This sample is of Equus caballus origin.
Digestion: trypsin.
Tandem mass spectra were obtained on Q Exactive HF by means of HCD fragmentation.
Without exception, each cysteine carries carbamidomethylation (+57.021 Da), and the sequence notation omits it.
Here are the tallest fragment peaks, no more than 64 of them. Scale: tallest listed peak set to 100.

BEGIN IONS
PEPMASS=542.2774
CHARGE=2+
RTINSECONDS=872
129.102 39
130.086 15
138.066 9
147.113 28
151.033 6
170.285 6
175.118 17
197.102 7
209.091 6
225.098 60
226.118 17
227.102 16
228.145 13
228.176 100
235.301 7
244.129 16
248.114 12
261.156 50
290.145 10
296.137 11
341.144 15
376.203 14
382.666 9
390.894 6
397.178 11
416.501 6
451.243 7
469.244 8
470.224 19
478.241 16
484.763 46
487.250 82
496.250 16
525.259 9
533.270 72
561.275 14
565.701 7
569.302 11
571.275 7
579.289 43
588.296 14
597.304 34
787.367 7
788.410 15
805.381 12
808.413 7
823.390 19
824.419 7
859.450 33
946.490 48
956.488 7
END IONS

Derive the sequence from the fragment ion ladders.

A neutral mass of 1082.540 Da follows from the precursor at m/z 542.2774 with charge 2+.

y-ion ladder, read starting at the C-terminus, from H2O plus a proton (19.018):
y1 147.113: +128.095 = K
y2 261.156: +114.043 = N
y4 487.250: +226.094 = maybe E + P; order not shown
y5 588.296: +101.046 = T
y7 788.410: +200.114 = maybe L/I + S, or T + V; order not shown
y8 859.450: +71.040 = A
y9 946.490: +87.040 = S
Last y ion to MH+: 137.06 = H

The b series goes from the N-terminus, and its starting value is a proton (1.007):
b2 225.098: +224.091 = maybe H + S; order not shown
b3 296.137: +71.039 = A
b4 397.178: +101.041 = T
b5 496.250: +99.072 = V
b6 597.304: +101.054 = T
b8 823.390: +226.086 = maybe E + P; order not shown
Step from the last b ion to MH+ less water: 242.15 = maybe K + N; order not shown

Result: HSATVT{226.086}NK, incomplete where a mass is shown.

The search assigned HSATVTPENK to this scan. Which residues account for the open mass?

PE accounts for the 226.086 gap (calc. 226.095).
Peptide mass: 1082.536 Da (calculated).

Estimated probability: 0.99
Labelled peaks: y4 (487.250); p-H2O 2+ (533.270); b2 (225.098); y2 (261.156); y9 (946.490); b6-H2O (579.289); y1-H2O (129.102); b6 (597.304); y8 (859.450); y1 (147.113); b8 (823.390); y4-NH3 (470.224); b5-H2O (478.241); int(PE) (227.102); y2-NH3 (244.129); b5 (496.250); int(PEN) (341.144); y7 (788.410); y1-NH3 (130.086); y5 (588.296); b8-H2O (805.381); b4 (397.178); a6 (569.302); b3 (296.137); b6-H2O 2+ (290.145); y4-H2O (469.244); y5-NH3 (571.275); a2 (197.102); int(PE-H2O) (209.091)